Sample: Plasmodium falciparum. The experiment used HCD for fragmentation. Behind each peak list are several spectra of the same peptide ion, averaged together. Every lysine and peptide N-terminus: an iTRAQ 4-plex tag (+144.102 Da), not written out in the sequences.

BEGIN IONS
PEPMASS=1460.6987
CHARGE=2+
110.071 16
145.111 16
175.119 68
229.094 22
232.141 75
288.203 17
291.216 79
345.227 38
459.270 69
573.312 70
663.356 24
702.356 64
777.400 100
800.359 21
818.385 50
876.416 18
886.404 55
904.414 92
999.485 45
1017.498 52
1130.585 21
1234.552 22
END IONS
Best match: SINNEDSLINTNNLNNNDNNNFLR
Est. probability: 99%
Mods: only the fixed ones
Calculated monoisotopic mass: 2919.3829 Da
Backbone bonds with an ion: 13 of 23
Residues the ladder does not order: D6-S7, N10-L14, N15-D18, N20-F22
Fragment annotation: 145.111: intact tag; 175.119: y1; 229.094: internal NN; 232.141: b1; 288.203: y2; 345.227: b2; 459.270: b3; 573.312: b4; 663.356: y5; 702.356: b5; 777.400: y6; 800.359: b6-NH3; 876.416: a7; 886.404: b7-H2O; 904.414: b7; 999.485: b8-H2O; 1017.498: b8; 1130.585: b9; 1234.552: y10